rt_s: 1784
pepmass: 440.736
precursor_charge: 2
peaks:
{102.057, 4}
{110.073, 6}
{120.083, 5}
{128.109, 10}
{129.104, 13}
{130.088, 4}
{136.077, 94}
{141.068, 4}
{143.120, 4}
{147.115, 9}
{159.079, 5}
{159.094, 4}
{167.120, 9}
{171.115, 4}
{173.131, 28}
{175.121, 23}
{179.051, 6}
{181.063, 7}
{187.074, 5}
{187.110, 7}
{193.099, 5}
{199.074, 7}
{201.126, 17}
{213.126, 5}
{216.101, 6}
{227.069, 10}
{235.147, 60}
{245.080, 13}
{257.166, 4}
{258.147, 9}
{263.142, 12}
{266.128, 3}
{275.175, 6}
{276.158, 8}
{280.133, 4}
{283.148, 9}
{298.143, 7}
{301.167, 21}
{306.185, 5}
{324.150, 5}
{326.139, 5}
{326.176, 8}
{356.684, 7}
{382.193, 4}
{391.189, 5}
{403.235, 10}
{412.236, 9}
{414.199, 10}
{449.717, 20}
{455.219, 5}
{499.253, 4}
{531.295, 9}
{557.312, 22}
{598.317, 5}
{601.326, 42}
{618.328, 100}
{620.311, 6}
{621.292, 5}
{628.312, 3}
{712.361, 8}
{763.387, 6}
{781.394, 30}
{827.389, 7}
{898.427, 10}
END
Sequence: VYSQLDR - very strong, 99%
Modifications: none; Molecular formula: C38H61N11O13; Theoretical neutral mass: 879.4450 Da; Share of listed intensity explained: 44%; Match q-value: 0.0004; Neutral mass: 879.457 Da
Identified fragments:
  136.077 imm Y
  175.121 y1
  216.101 int. SQ
  235.147 a2
  263.142 b2
  382.193 y6-18^2
  403.235 y3
  531.295 y4
  618.328 y5
  763.387 y6-18
  781.394 y6

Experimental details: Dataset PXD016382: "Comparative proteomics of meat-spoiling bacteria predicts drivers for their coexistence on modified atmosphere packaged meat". Experimental condition: material: bacterial cells; medium: meat simulation medium; time: exponential growth phase. Cleaved with trypsin. Recorded with HCD fragmentation (instrument: Q Exactive HF-X).